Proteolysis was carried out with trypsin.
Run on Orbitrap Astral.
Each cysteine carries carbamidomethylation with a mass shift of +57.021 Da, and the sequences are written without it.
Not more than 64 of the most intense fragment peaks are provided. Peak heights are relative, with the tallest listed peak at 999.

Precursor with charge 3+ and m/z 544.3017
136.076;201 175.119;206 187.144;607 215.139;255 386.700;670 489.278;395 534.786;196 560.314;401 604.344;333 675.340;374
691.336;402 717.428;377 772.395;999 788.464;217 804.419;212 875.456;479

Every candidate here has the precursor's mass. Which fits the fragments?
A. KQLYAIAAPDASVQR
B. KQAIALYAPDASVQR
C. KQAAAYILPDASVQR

A

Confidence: 99%
Assignments: y1 175.119, y4 489.278, y5 560.314, y6 675.340, y7 772.395, y7++ 386.700, b5 604.344, b6 717.428, b7 788.464, Imm-Y 136.076